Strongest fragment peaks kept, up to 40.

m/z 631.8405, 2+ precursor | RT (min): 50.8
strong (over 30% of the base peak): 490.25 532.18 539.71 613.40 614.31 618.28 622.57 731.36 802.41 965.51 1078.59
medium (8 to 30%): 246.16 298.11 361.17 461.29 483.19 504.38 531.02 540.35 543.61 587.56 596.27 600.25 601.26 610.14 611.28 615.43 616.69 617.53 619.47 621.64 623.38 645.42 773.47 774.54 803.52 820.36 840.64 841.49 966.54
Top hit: AILYALQEDAR (0.99)
Mods: none
Molecular formula: C56H91N15O18
Calculated monoisotopic mass: 1261.6667 Da
Protein: Lrp/AsnC family transcriptional regulator (FQA18_06085, A0A558GCN2)
Position in protein: 12-22
Precursor neutral mass: 1261.666 Da
Peak assignments: 246.16 [y2], 298.11 [b3], 361.17 [y3], 461.29 [b4], 483.19 [y8 2+], 490.25 [y4], 504.38 [a5], 532.18 [b5], 539.71 [y9 2+], 596.27 [y10 2+], 600.25 [y5-H2O], 618.28 [y5], 619.47 [y5 isotope], 622.57 [precursor-H2O 2+], 645.42 [b6], 731.36 [y6], 773.47 [b7], 774.54 [b7 isotope], 802.41 [y7], 803.52 [y7 isotope], 965.51 [y8], 966.54 [y8 isotope], 1078.59 [y9]

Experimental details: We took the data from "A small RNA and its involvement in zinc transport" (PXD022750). Source organism: Haloferax volcanii. Experimental condition: strain: H66; genotype: wild type; material: cells; extract: cytosolic fraction; medium: Hv-Ca medium with uracil; time: exponential phase (OD650 0.6-0.74). Digestion was done with trypsin. Note that the data were acquired on LTQ Orbitrap Velos with CID fragmentation. The fragment scans are low resolution (about ±0.5 m/z).